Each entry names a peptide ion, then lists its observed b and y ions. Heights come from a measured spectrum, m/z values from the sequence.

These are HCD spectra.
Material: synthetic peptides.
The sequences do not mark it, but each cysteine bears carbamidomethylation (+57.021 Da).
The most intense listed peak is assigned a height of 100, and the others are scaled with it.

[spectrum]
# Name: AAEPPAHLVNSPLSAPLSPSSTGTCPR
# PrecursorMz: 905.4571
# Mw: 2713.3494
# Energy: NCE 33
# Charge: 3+
m/z;I;assignment
143.081;8.3;b2
175.119;9.3;y1
272.124;5.7;b3
272.172;13.6;y2
337.666;7.1;b7 2+
369.177;19.7;b4
394.208;8.0;b8 2+
481.722;13.4;y9 2+
525.238;6.2;y10 2+
544.280;20.8;b11 2+
590.271;12.8;y5
592.807;14.6;b12 2+
630.306;10.3;y12 2+
649.349;7.2;b13 2+
674.326;12.3;b7
787.410;18.8;b8
865.383;15.0;y8
886.478;19.8;b9
962.436;100.0;y9
1000.521;14.9;b10
1049.468;51.9;y10
1087.553;33.1;b11
1089.552;11.9;y21 2+
1162.552;18.4;y11
1259.605;90.6;y12
1417.674;10.3;y14
1455.759;10.7;b15

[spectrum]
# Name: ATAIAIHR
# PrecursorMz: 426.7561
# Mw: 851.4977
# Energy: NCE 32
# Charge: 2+
m/z;I;assignment
173.092;19.8;b2
175.119;20.3;y1
244.129;8.0;b3
248.653;5.2;y4 2+
305.195;11.2;y5 2+
312.178;14.2;y2
340.714;5.7;y6 2+
357.213;3.5;b4
391.238;4.1;y7 2+
425.262;26.4;y3
428.250;1.3;b5
496.299;100.0;y4
609.383;43.6;y5
680.420;62.8;y6
781.468;4.4;y7

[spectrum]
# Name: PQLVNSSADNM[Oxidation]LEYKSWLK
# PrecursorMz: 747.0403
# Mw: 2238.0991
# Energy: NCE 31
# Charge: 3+
m/z;I;assignment
147.113;31.8;y1
226.119;100.0;b2
260.197;16.0;y2
339.203;45.4;b3
438.271;16.6;b4
446.276;3.6;y3
533.308;14.9;y4
533.800;2.6;y8 2+
552.314;4.6;b5
661.403;8.9;y5
664.339;4.5;y10 2+
726.378;10.7;b7
757.371;4.7;y12 2+
800.887;3.7;y13 2+
824.466;13.7;y6
844.403;12.8;y14 2+
901.425;15.3;y15 2+
912.442;8.3;b9
950.959;10.5;y16 2+
953.509;14.0;y7
1007.501;19.5;y17 2+
1066.593;9.0;y8

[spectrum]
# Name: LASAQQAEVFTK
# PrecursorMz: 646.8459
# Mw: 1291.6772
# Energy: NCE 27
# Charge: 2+
m/z;I;assignment
147.113;17.4;y1
185.128;90.3;b2
248.160;32.3;y2
272.160;38.8;b3
343.198;12.5;b4
395.229;54.6;y3
411.721;1.2;y7 2+
471.256;15.3;b5
475.751;30.1;y8 2+
494.297;33.4;y4
511.269;10.2;y9 2+
554.785;31.6;y10 2+
590.304;17.0;y11 2+
599.315;8.9;b6
623.340;32.8;y5
670.352;4.8;b7
694.377;79.6;y6
799.394;6.5;b8
822.436;88.3;y7
898.463;6.0;b9
950.494;66.4;y8
1021.531;37.1;y9
1045.531;2.5;b10
1108.563;100.0;y10
1146.579;1.4;b11
1179.600;18.1;y11

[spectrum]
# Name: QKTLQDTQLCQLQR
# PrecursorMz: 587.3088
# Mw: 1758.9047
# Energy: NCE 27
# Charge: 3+
m/z;I;assignment
175.119;15.3;y1
257.161;1.6;b2
272.664;0.9;y4 2+
303.178;18.5;y2
352.679;13.8;y5 2+
357.693;1.3;b6 2+
358.208;2.4;b3
408.217;5.9;b7 2+
409.221;9.4;y6 2+
416.262;20.5;y3
471.293;2.9;b4
472.246;11.6;b8 2+
473.250;3.5;y7 2+
523.774;2.9;y8 2+
528.788;4.7;b9 2+
544.320;38.0;y4
599.351;4.2;b5
608.803;2.1;b10 2+
645.317;1.4;y10 2+
672.832;1.8;b11 2+
701.859;0.6;y11 2+
704.351;100.0;y5
714.378;7.6;b6
729.375;1.0;b12 2+
752.383;0.7;y12 2+
815.426;9.3;b7
816.430;4.1;y13 2+
817.435;65.8;y6
943.484;10.4;b8
945.493;15.4;y7
1046.541;2.5;y8
1056.568;3.7;b9
1161.568;3.1;y9
1216.599;0.9;b10

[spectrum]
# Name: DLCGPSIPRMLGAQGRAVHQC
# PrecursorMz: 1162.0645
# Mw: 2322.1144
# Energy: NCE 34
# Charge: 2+
m/z;I;assignment
179.048;6.0;y1
307.107;7.1;y2
389.149;4.6;b3
444.166;18.4;y3
543.223;5.3;b5
543.234;5.3;y4
614.271;8.5;y5
790.898;14.5;y14 2+
847.440;6.9;y15 2+
855.432;8.8;b16 2+
939.483;7.4;y17 2+
940.485;5.2;b18 2+
967.994;6.4;y18 2+
1009.015;13.5;b19 2+
1048.009;4.1;y19 2+
1073.044;21.2;b20 2+
1083.511;7.9;y10
1104.551;100.0;y20 2+
1196.595;7.1;y11
1240.618;4.7;b11
1327.636;7.4;y12

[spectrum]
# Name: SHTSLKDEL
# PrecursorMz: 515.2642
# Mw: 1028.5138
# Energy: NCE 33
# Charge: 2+
m/z;I;assignment
132.102;7.7;y1
225.098;100.0;b2
261.145;1.2;y2
326.146;13.4;b3
385.196;7.9;b7 2+
413.178;3.7;b4
449.717;13.7;b8 2+
471.748;10.2;y8 2+
504.266;17.8;y4
526.262;7.0;b5
617.350;6.2;y5
654.357;1.6;b6
704.383;11.1;y6
769.384;4.5;b7
805.430;24.6;y7
898.427;3.9;b8